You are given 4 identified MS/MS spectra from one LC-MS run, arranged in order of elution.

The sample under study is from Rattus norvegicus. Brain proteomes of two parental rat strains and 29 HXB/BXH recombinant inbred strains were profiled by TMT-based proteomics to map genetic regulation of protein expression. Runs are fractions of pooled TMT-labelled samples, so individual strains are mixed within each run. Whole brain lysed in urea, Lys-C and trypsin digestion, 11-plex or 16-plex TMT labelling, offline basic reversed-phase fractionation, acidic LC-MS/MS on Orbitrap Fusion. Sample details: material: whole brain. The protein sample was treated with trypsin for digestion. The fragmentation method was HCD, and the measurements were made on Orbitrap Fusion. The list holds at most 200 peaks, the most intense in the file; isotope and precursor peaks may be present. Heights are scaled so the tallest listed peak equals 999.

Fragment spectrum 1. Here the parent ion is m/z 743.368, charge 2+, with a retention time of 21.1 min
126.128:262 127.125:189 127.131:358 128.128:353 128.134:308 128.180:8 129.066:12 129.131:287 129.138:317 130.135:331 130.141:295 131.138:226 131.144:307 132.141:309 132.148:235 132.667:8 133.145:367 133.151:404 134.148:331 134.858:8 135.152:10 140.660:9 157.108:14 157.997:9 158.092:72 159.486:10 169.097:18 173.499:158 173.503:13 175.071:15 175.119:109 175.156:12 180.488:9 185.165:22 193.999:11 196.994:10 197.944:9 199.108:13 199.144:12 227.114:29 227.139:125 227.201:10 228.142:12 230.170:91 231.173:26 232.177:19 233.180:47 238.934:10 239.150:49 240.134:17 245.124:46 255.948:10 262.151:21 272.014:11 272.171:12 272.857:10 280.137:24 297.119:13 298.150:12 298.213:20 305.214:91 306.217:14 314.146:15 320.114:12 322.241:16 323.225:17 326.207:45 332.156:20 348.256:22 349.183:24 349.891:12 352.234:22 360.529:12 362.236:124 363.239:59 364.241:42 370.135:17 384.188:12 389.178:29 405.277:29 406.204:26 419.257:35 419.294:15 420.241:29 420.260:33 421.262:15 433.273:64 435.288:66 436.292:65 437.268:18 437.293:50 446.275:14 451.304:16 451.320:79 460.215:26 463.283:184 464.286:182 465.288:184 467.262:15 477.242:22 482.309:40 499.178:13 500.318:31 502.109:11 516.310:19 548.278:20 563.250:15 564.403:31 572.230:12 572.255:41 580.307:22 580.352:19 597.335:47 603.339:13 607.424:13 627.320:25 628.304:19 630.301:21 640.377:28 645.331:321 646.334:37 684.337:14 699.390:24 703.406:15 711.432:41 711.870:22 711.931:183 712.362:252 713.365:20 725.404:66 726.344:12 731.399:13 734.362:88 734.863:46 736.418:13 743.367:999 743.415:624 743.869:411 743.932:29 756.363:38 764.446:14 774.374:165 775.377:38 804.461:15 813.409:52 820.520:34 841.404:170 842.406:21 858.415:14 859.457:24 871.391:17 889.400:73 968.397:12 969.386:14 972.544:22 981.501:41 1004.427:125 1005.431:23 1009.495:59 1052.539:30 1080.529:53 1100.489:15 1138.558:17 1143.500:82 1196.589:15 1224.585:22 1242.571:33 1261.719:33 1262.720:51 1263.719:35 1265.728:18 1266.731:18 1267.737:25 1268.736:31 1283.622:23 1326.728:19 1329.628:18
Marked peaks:
tag reporter: 126.128
tag reporter: 127.125
tag reporter: 127.131
tag reporter: 128.128
tag reporter: 128.134
int(AG): 129.066
tag reporter: 129.131
tag reporter: 129.138
tag reporter: 130.135
tag reporter: 130.141
tag reporter: 131.138
tag reporter: 131.144
tag reporter: 132.141
tag reporter: 132.148
tag reporter: 133.145
tag reporter: 133.151
tag reporter: 134.148
tag reporter: 135.152
y1-H2O: 157.108
y1-NH3: 158.092
int(PA): 169.097
int(SS): 175.071
y1: 175.119
a2: 199.144
b2: 227.139
b2 iso1: 228.142
int(PAA): 240.134
y2-NH3: 245.124
y2: 262.151
a3: 298.213
b3: 326.207
y3-NH3: 332.156
y3: 349.183
int(PAAGS): 384.188
y4-NH3: 389.178
y4: 406.204
y5-NH3: 460.215
y5: 477.242
b4: 482.309
y6: 548.278
y11-NH3 2+: 572.255
b5-NH3: 580.307
b5: 597.335
y7-H2O: 627.320
y7-NH3: 628.304
y12 2+: 630.301
y7: 645.331
y7 iso1: 646.334
b6: 712.362
b6 iso1: 713.365
precursor-H2O 2+: 734.362
precursor-H2O 2+ iso1: 734.863
precursor 2+: 743.367
precursor 2+ iso1: 743.869
y8-H2O: 756.363
y8: 774.374
y8 iso1: 775.377
a7: 813.409
b7: 841.404
b7 iso1: 842.406
y9-H2O: 871.391
y9: 889.400
a9: 981.501
y10: 1004.427
y10 iso1: 1005.431
b9: 1009.495
a10: 1052.539
b10: 1080.529
y11-NH3: 1143.500
a12: 1196.589
b12: 1224.585
y12-NH3: 1242.571
Best match: [+42.0106]-ALVRDDEPAAGSSR, 99%
Modified residues: acetylation on the N-terminus
Protein's organism: Rattus norvegicus
Order not shown by the fragments: A1-L2

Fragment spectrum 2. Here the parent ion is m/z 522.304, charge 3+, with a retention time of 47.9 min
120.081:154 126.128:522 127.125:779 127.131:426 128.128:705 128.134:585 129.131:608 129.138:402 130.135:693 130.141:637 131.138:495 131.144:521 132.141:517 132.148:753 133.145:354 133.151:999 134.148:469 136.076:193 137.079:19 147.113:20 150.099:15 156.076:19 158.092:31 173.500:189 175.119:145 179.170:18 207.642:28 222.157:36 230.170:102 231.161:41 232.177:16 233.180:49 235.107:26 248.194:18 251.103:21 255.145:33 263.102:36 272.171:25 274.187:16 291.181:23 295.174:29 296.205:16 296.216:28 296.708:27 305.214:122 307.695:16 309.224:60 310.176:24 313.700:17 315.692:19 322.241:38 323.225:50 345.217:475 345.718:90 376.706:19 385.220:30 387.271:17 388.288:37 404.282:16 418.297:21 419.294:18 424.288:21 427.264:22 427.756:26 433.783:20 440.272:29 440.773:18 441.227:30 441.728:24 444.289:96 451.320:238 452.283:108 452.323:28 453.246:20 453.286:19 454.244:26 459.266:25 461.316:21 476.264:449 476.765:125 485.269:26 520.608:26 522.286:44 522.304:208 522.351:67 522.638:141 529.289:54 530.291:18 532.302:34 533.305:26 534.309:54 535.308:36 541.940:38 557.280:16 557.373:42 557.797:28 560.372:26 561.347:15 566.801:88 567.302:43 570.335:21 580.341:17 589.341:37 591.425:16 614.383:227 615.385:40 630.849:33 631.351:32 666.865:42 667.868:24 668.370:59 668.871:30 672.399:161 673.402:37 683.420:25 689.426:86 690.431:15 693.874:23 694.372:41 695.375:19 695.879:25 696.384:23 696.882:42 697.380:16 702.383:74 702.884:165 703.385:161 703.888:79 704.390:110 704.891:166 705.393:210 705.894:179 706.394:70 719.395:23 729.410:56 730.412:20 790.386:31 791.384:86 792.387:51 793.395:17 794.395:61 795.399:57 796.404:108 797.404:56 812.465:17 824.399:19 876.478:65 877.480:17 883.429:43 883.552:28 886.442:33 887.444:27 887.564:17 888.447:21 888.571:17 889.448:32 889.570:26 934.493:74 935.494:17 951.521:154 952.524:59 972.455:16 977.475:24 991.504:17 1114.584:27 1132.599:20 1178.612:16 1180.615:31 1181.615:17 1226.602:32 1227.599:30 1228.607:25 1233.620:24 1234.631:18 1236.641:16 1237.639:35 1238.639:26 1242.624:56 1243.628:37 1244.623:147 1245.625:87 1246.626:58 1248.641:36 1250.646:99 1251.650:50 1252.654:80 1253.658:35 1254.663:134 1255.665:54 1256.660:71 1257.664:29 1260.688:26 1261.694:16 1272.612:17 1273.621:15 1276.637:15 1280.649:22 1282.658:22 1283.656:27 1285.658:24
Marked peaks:
immonium F: 120.081
tag reporter: 126.128
tag reporter: 127.125
tag reporter: 127.131
tag reporter: 128.128
tag reporter: 128.134
tag reporter: 129.131
tag reporter: 129.138
tag reporter: 130.135
tag reporter: 130.141
tag reporter: 131.138
tag reporter: 131.144
tag reporter: 132.141
tag reporter: 132.148
tag reporter: 133.145
tag reporter: 133.151
tag reporter: 134.148
immonium Y: 136.076
immonium Y iso1: 137.079
b1 2+: 231.161
whole tag: 305.214
y2 2+: 307.695
b3 2+: 345.217
b3 2+ iso1: 345.718
y1: 451.320
y1 iso1: 452.323
b1: 461.316
b5 2+: 476.264
b5 2+ iso1: 476.765
precursor 3+: 522.304
precursor 3+ iso1: 522.638
b2-NH3: 557.373
b6 2+: 557.797
y2: 614.383
y2 iso1: 615.385
b3-NH3: 672.399
b3-NH3 iso1: 673.402
b3: 689.426
b3 iso1: 690.431
y3: 729.410
y3 iso1: 730.412
y4: 876.478
y4 iso1: 877.480
b5-NH3: 934.493
b5-NH3 iso1: 935.494
b5: 951.521
b5 iso1: 952.524
y5: 991.504
b6: 1114.584
Best match: [+304.2071]-RLDFDYK[+304.2071], 95%
Modified residues: a TMTpro tag on the N-terminus and a TMTpro tag on K7
Order not shown by the fragments: none

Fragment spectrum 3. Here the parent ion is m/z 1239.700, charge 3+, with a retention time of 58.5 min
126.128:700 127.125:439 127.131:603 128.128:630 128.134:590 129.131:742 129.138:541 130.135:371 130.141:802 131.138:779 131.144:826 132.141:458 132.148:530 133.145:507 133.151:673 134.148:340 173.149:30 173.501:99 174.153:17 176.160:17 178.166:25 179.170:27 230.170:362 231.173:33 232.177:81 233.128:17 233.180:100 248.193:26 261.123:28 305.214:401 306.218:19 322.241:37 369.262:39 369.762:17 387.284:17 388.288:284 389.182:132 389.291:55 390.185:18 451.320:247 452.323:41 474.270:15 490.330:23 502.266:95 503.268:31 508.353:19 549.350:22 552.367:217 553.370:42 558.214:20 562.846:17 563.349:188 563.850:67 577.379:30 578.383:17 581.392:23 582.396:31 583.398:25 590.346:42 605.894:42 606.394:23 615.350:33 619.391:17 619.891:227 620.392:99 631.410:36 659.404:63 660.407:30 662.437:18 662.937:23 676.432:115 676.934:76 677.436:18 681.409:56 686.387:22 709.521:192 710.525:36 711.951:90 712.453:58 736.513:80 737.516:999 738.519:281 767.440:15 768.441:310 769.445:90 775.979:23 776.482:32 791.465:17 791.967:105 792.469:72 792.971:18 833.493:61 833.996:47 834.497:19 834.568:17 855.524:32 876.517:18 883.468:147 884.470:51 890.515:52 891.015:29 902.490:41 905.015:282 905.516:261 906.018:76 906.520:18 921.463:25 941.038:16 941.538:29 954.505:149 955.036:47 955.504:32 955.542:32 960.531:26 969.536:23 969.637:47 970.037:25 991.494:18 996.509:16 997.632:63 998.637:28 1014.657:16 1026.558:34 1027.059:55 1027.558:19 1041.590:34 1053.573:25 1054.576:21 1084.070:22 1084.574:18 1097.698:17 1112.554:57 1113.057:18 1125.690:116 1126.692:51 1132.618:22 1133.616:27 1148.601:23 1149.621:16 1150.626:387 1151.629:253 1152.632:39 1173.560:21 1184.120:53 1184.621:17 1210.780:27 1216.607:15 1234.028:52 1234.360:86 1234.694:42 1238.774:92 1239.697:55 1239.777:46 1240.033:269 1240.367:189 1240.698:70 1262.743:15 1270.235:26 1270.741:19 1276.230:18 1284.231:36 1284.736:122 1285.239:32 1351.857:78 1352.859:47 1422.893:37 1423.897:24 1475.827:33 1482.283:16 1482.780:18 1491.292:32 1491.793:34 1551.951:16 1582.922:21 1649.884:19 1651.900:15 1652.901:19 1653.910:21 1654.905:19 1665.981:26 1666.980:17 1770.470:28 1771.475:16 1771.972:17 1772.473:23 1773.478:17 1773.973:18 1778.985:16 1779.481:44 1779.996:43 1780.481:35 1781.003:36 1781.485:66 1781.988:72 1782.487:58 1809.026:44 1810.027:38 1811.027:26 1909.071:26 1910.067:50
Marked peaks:
tag reporter: 126.128
tag reporter: 127.125
tag reporter: 127.131
tag reporter: 128.128
tag reporter: 128.134
tag reporter: 129.131
tag reporter: 129.138
tag reporter: 130.135
tag reporter: 130.141
tag reporter: 131.138
tag reporter: 131.144
tag reporter: 132.141
tag reporter: 132.148
tag reporter: 133.145
tag reporter: 133.151
tag reporter: 134.148
int(PY-CO): 233.128
int(PY): 261.123
whole tag: 305.214
whole tag iso1: 306.218
b1 2+: 369.262
b1 2+ iso1: 369.762
int(PYQ): 389.182
int(PYQ) iso1: 390.185
y1: 451.320
y1 iso1: 452.323
int(PYQL): 502.266
int(PYQL) iso1: 503.268
y2: 552.367
y2 iso1: 553.370
b4 2+: 563.349
b4 2+ iso1: 563.850
int(PYQLI): 615.350
b5 2+: 619.891
b5 2+ iso1: 620.392
int(PEK[+304.2071]): 659.404
int(PEK[+304.2071]) iso1: 660.407
b6 2+: 676.432
b6 2+ iso1: 676.934
b6 2+ iso2: 677.436
y3: 681.409
int(PYQLIA): 686.387
a1: 709.521
a1 iso1: 710.525
b7 2+: 711.951
b7 2+ iso1: 712.453
b1: 737.516
b1 iso1: 738.519
y4: 768.441
y4 iso1: 769.445
b8 2+: 775.979
b8 2+ iso1: 776.482
y9 2+: 791.967
y9 2+ iso1: 792.469
y9 2+ iso2: 792.971
b9 2+: 833.493
b9 2+ iso1: 833.996
b9 2+ iso2: 834.497
b2: 834.568
int(PEK[+304.2071]PV): 855.524
y5: 883.468
y5 iso1: 884.470
b10 2+: 890.515
b10 2+ iso1: 891.015
y11 2+: 905.015
y11 2+ iso1: 905.516
y11 2+ iso2: 906.018
y11 2+ iso3: 906.520
y6: 954.505
b11 2+: 955.036
y6 iso1: 955.504
b11 2+ iso1: 955.542
y12-H2O 2+: 960.531
y12 2+: 969.536
a3: 969.637
y12 2+ iso1: 970.037
b3: 997.632
b3 iso1: 998.637
y13 2+: 1026.558
y13 2+ iso1: 1027.059
y13 2+ iso2: 1027.558
y7: 1053.573
y7 iso1: 1054.576
y14 2+: 1084.070
y14 2+ iso1: 1084.574
a4: 1097.698
b4: 1125.690
b4 iso1: 1126.692
y8-H2O: 1132.618
y8-H2O iso1: 1133.616
y8: 1150.626
y8 iso1: 1151.629
y8 iso2: 1152.632
precursor-NH3 3+: 1234.028
precursor-NH3 3+ iso1: 1234.360
precursor-NH3 3+ iso2: 1234.694
precursor 3+: 1239.697
b14 2+: 1284.231
b6: 1351.857
b6 iso1: 1352.859
b7: 1422.893
b7 iso1: 1423.897
y21-NH3 2+: 1482.283
y21-NH3 2+ iso1: 1482.780
y9: 1582.922
b9: 1665.981
b9 iso1: 1666.980
y11: 1809.026
y11 iso1: 1810.027
y11 iso2: 1811.027
b11: 1909.071
b11 iso1: 1910.067
Best match: [+304.2071]-K[+304.2071]PYQLIAQDNEPEK[+304.2071]PVADSETK[+304.2071], 99%
Modified residues: a TMTpro tag on the N-terminus, a TMTpro tag on K1, a TMTpro tag on K14 and a TMTpro tag on K22
Protein's organism: Rattus norvegicus
Order not shown by the fragments: P12-E13

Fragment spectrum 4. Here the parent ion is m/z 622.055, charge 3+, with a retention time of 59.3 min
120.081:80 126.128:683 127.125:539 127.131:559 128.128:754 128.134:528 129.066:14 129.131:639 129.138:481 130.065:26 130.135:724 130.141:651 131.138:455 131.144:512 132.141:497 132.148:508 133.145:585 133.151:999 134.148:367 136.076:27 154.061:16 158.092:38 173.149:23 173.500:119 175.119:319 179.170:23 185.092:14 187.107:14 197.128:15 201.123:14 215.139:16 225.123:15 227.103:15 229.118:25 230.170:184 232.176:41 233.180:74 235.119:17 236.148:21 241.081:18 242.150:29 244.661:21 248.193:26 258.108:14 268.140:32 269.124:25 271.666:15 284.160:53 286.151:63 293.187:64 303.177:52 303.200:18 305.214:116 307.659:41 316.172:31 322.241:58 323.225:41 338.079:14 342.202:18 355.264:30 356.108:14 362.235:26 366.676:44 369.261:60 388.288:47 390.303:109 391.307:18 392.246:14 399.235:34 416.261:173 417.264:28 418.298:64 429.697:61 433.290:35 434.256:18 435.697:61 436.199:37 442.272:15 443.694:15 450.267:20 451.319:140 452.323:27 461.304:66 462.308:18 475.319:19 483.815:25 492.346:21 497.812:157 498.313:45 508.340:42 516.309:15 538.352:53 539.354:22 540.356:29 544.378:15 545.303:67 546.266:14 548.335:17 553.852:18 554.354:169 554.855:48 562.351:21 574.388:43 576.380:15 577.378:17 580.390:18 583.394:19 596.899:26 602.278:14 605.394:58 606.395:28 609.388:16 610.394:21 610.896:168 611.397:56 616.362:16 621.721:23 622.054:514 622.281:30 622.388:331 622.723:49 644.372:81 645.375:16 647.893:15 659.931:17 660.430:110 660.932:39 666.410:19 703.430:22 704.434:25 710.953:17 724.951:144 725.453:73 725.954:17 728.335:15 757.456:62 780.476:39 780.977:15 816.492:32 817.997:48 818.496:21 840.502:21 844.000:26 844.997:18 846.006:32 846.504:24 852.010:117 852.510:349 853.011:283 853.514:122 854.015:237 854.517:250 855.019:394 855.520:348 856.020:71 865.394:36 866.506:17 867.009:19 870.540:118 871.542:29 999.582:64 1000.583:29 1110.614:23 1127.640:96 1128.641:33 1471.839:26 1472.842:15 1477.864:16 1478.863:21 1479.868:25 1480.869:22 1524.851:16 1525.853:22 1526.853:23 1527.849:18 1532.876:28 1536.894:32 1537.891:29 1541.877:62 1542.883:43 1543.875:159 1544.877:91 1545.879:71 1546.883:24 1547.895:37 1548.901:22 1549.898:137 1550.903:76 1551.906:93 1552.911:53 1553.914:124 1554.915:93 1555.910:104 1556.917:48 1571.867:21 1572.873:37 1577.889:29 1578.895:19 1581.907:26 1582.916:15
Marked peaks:
tag reporter: 126.128
tag reporter: 127.125
tag reporter: 127.131
tag reporter: 128.128
tag reporter: 128.134
tag reporter: 129.131
tag reporter: 129.138
tag reporter: 130.135
tag reporter: 130.141
tag reporter: 131.138
tag reporter: 131.144
tag reporter: 132.141
tag reporter: 132.148
tag reporter: 133.145
tag reporter: 133.151
tag reporter: 134.148
y1-NH3: 158.092
y1: 175.119
y2-NH3: 286.151
y2: 303.177
whole tag: 305.214
int(LVE): 342.202
b1 2+: 369.261
y3-NH3: 399.235
y3: 416.261
y3 iso1: 417.264
b2 2+: 433.290
b3 2+: 497.812
b3 2+ iso1: 498.313
y4: 545.303
b4 2+: 554.354
b4 2+ iso1: 554.855
b5 2+: 610.896
b5 2+ iso1: 611.397
precursor 3+: 622.054
precursor 3+ iso1: 622.388
precursor 3+ iso2: 622.723
y5: 644.372
y5 iso1: 645.375
b6 2+: 660.430
b6 2+ iso1: 660.932
b7 2+: 724.951
b7 2+ iso1: 725.453
b7 2+ iso2: 725.954
y6: 757.456
y7: 870.540
y7 iso1: 871.542
y8: 999.582
y8 iso1: 1000.583
y9-NH3: 1110.614
y9: 1127.640
y9 iso1: 1128.641
Best match: [+304.2071]-K[+304.2071]QELLVEIQR, 99%
Modified residues: a TMTpro tag on the N-terminus and a TMTpro tag on K1
Order not shown by the fragments: none